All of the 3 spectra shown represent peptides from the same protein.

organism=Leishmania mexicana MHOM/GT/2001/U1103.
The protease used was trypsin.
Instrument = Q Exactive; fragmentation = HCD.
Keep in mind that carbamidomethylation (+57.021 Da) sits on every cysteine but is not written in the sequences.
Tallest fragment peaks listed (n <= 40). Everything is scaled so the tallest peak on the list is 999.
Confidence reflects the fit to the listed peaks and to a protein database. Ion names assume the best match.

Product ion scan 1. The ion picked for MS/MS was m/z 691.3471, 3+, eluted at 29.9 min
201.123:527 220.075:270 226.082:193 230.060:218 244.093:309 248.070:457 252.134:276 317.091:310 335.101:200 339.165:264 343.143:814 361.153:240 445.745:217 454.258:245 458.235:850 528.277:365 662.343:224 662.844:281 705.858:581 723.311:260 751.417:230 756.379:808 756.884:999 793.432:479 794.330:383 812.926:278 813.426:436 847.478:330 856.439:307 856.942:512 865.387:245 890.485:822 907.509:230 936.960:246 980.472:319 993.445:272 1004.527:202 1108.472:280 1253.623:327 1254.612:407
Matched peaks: 458.235 is y4; 907.509 is y8; 454.258 is y8 2+; 662.343 is y12 2+; 705.858 is y13 2+ +S; 756.379 is y14 2+ +T; 812.926 is y15 2+ +L; 201.123 is b2 +LS; 361.153 is b3 +C; 793.432 is y7-NH3; 890.485 is y8-NH3; 445.745 is y8-NH3 2+; 1004.527 is y9-NH3; 343.143 is b3-H2O; 220.075 is internal-SC-CO; 230.060 is internal-SC-H2O; 248.070 is internal-SC; 317.091 is internal-SCS-H2O; 335.101 is internal-SCS; 662.844 is y12 2+ isotope; 756.884 is y14 2+ isotope; 813.426 is y15 2+ isotope
Proposed sequence: LSCSLTSTSNNPPVRPGER (prob. 0.99)

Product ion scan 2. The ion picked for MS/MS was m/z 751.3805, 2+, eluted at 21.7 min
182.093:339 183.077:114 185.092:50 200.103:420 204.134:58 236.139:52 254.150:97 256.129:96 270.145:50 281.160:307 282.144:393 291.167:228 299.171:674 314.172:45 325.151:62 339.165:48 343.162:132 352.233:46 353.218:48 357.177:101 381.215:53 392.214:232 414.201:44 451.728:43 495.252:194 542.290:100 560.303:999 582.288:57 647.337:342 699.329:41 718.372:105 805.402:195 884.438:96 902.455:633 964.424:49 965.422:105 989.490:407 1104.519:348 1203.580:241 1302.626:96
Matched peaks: 204.134 is y2 +GK; 291.167 is y3 +S; 392.214 is y4 +T; 560.303 is y6 +PA; 647.337 is y7 +S; 718.372 is y8 +A; 805.402 is y9 +S; 902.455 is y10 +P; 451.728 is y10 2+; 989.490 is y11 +S; 495.252 is y11 2+; 1104.519 is y12 +D; 1203.580 is y13 +V; 200.103 is b2 +QA; 299.171 is b3 +V; 542.290 is y6-H2O; 884.438 is y10-H2O; 182.093 is b2-H2O; 183.077 is b2-NH3; 281.160 is b3-H2O; 282.144 is b3-NH3; 381.215 is b4-NH3; 582.288 is b6-H2O; 185.092 is internal-SP; 256.129 is internal-PSA; 270.145 is internal-PAT; 314.172 is internal-VVD; 343.162 is internal-SPSA; 357.177 is internal-SPAT; 414.201 is internal-PATSG
Proposed sequence: QAVVDSPSASPATSGK (prob. 0.99)

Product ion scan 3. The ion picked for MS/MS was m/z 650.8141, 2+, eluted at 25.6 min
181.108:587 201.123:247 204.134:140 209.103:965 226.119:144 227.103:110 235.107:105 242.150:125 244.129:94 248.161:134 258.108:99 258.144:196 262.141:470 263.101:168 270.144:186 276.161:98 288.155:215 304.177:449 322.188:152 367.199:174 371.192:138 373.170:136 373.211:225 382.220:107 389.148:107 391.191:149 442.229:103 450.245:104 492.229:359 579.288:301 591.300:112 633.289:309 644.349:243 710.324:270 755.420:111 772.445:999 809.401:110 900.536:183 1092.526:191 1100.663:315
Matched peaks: 262.141 is y2 +DK; 492.229 is y4 +TE; 591.300 is y5 +V; 1092.526 is y9; 209.103 is b2 +HA; 322.188 is b3 +L; 450.245 is b4 +Q; 579.288 is b5 +E; 710.324 is b6 +M; 809.401 is b7 +V; 244.129 is y2-H2O; 373.170 is y3-H2O; 304.177 is b3-H2O; 181.108 is a2; 201.123 is internal-VT; 242.150 is internal-LQ; 258.108 is internal-QE; 371.192 is internal-LQE; 389.148 is internal-QEM; 442.229 is internal-ALQE
Proposed sequence: HALQEMVTEDK (prob. 0.99)

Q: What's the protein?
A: Chorein N-terminal domain-containing protein (LMXM_16_0780, E9AQN7).